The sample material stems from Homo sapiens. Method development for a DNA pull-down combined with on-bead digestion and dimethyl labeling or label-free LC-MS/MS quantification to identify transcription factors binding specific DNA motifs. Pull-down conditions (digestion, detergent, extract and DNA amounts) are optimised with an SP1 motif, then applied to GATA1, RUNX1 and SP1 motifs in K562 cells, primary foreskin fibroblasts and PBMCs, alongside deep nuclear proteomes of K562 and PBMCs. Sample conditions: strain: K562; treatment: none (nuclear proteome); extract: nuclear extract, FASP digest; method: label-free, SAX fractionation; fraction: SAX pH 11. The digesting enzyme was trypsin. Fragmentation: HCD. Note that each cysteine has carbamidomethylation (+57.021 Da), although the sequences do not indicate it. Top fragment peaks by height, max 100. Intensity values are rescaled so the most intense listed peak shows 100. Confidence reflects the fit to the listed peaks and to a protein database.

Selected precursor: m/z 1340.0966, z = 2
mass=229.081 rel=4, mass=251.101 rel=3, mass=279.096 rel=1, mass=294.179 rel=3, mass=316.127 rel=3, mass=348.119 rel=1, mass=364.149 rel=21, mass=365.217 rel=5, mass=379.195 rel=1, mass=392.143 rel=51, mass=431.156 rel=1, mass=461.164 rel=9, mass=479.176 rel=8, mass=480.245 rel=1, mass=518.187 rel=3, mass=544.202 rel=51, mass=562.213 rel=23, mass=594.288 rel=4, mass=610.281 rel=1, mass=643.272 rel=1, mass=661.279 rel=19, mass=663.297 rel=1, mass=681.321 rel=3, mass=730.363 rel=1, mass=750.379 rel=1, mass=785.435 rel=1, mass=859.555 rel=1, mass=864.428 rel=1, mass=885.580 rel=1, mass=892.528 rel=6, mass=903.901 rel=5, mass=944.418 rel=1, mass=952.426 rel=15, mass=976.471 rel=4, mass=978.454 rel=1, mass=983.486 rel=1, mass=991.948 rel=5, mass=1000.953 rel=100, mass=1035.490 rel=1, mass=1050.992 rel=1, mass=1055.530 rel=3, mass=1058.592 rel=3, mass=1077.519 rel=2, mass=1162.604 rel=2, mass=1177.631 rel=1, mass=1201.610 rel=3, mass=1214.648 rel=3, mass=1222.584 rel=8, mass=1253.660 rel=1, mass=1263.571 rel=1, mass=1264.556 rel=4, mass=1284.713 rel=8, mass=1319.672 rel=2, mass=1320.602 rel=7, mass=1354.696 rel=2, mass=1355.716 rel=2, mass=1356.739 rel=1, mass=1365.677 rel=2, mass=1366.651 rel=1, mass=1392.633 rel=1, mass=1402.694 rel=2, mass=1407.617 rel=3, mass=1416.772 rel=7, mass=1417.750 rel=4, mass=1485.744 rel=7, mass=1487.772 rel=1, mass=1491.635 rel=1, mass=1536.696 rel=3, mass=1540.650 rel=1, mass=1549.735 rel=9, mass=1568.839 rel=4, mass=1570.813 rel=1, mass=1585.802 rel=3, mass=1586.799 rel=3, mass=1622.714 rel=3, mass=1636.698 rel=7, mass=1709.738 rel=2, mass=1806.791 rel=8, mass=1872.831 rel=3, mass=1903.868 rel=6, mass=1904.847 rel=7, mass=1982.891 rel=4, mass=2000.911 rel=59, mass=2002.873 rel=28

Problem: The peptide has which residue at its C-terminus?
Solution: That is lysine (K).

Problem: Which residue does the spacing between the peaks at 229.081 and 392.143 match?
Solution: The spacing comes out at 163.062. That corresponds to tyrosine (Y), residue mass 163.063.

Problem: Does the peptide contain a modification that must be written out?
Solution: The answer is yes: acetylation on the N-terminus.

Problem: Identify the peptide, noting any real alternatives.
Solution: (+42.01)-ADYSTVPPPSSGSAGGGGGGGGGGGVNDAFK (confident)

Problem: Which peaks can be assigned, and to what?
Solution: [(294.179, "y2"), (365.217, "y3"), (480.245, "y4"), (594.288, "y5"), (750.379, "y7"), (864.428, "y9"), (978.454, "y11"), (1035.490, "y12"), (1263.571, "y16"), (1320.602, "y17"), (1622.714, "y21"), (1709.738, "y22"), (1806.791, "y23"), (903.901, "y23++"), (1903.868, "y24"), (952.426, "y24++"), (2000.911, "y25"), (1000.953, "y25++"), (229.081, "b2"), (392.143, "b3"), (479.176, "b4"), (1982.891, "y25-H2O"), (991.948, "y25-H2O++"), (461.164, "b4-H2O"), (562.213, "b5-H2O"), (661.279, "b6-H2O"), (364.149, "a3"), (251.101, "int. YS"), (279.096, "int. DY"), (379.195, "int. PPPS")]

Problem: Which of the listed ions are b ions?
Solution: b2, b3 and b4.